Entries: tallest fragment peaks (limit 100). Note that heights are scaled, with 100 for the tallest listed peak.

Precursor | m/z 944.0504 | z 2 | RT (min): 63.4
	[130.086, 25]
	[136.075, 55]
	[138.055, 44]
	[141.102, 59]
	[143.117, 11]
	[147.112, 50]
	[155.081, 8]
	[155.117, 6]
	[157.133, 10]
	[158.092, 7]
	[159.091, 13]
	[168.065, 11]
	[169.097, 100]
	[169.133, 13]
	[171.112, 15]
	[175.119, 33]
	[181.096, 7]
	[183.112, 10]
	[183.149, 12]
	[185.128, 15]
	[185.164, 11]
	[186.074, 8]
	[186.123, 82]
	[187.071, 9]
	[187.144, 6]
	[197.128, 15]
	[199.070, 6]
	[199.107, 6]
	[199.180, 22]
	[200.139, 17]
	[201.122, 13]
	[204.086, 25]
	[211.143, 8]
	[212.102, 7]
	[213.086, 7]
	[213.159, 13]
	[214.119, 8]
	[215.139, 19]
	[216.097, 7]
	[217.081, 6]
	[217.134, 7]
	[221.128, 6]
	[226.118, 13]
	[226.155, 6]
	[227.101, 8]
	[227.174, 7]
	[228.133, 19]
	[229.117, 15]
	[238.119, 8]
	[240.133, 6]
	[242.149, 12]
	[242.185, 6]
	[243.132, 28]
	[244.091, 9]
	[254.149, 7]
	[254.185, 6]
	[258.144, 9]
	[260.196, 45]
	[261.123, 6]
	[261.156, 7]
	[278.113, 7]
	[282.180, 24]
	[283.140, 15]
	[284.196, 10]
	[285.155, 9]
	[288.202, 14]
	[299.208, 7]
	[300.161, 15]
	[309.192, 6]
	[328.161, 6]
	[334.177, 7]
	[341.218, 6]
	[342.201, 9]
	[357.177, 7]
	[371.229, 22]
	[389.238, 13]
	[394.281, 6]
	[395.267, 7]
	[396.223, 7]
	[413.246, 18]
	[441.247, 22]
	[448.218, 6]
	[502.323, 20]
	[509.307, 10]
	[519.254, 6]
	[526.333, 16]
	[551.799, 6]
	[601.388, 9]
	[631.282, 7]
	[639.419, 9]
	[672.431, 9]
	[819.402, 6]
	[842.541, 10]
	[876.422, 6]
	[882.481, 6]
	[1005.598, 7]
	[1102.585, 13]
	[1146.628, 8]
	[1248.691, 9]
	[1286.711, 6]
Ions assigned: 130.086 -> y1-NH3 | 136.075 -> immonium Y | 143.117 -> a1 | 147.112 -> y1 | 171.112 -> b1 | 242.149 -> internal-GLA | 242.185 -> y2-H2O | 260.196 -> y2 | 284.196 -> b2 | 334.177 -> internal-YGL | 341.218 -> internal-GLAV | 342.201 -> internal-VLE | 357.177 -> internal-NIE | 371.229 -> y3-H2O | 389.238 -> y3 | 394.281 -> b3-H2O | 395.267 -> b3-NH3 | 448.218 -> internal-NYGL | 502.323 -> y4 | 509.307 -> b4-NH3 | 526.333 -> b4 | 551.799 -> b9^2 | 601.388 -> y5 | 639.419 -> b5 | 672.431 -> y6 | 842.541 -> y8 | 1005.598 -> y9 | 1102.585 -> b9 | 1248.691 -> y11 | 1286.711 -> b11
Candidate sequences:
1. (cam)-LLKNIENYGLAVLEIK, 0.60
2. LLK(cam)NIENYGLAVLEIK, 0.25
The doubt is over which residue is modified.
Neutral mass: 1886.086 Da

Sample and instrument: Peptides were generated by digestion with trypsin. The fragments were produced by HCD.